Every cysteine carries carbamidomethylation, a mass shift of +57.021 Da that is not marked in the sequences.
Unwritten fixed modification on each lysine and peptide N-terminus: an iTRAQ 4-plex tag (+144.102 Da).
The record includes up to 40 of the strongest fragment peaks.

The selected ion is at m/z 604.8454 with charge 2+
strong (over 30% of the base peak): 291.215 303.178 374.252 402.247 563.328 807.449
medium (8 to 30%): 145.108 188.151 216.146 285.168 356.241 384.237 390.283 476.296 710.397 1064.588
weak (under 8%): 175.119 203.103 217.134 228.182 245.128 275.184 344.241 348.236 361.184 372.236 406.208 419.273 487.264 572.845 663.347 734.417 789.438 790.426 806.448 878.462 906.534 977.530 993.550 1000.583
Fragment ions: 807.449 y6, 291.215 y1, 303.178 b2, 563.328 y4, 402.247 b3, 374.252 a3, 145.108 tag ion, 476.296 y3, 710.397 y5, 384.237 b3-H2O, 216.146 b1, 285.168 b2-H2O, 188.151 a1, 217.134 int PF-CO, 789.438 y6-H2O, 790.426 b7, 993.550 y8, 419.273 y2, 245.128 int PF, 275.184 a2
First choice: ASVPFSGQK
Estimated probability: 99%
Alternatives: -
Theoretical neutral mass: 1207.6805 Da
Error: -3.5 ppm
Intensity explained: 80%
Bond coverage: 8 of 8
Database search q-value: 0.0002
Protein: Xaa-Pro dipeptidase (Pepd, Q11136)
Species: Mus musculus

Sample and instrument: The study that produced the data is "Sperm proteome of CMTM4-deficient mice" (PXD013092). Species of origin: Mus musculus. Experimental condition: material: sperm; itraq mix: Cmtm4 knockout and wild type. Proteolysis: trypsin. Recorded on Q Exactive.